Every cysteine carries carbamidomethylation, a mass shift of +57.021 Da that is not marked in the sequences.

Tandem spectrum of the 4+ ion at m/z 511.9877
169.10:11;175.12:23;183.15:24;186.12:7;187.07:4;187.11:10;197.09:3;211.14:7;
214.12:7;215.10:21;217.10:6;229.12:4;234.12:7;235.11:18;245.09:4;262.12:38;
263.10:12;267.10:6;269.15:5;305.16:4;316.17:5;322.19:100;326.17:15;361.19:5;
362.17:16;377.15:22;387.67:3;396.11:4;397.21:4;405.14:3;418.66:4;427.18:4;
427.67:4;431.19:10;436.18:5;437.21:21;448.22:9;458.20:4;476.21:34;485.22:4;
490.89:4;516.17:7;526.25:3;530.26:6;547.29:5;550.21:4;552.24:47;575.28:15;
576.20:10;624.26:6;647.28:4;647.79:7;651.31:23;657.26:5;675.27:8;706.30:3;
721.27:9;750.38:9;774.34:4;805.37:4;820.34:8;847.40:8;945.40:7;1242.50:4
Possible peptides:
  VDFNVPLDAEGNVVDDFR with an aluminium ion in place of three protons (+23.958 Da) (unlocalised) (confidence 90%)
Source protein: Phosphoglycerate kinase (pgk, B5Y8I0) | Position in protein: 20-37
Peak assignments:
175.12: y1
183.15: int PL-CO
186.12: int NV-CO
187.07: int DA
187.11: a2
197.09: b2-H2O
211.14: int PL
214.12: int NV
215.10: b2
229.12: int LD
234.12: int FN-CO
235.11: int DF-CO
262.12: int FN
263.10: int DF
305.16: y2-NH3
322.19: y2
326.17: int PLD
361.19: int FNV
362.17: b3
377.15: int DFN
387.67: y6^2+
397.21: int PLDA
436.18: y7-NH3^2+
437.21: y3
448.22: a4
458.20: b4-H2O
476.21: b4
526.25: int PLDAE
547.29: a5
575.28: b5
576.20: y4
657.26: y5-H2O
675.27: y5
774.34: y6
945.40: y8
1242.50: y11-H2O

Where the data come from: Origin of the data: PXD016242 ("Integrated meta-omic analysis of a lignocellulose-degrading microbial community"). The protease used was trypsin. Instrument and fragmentation method: Q Exactive, HCD.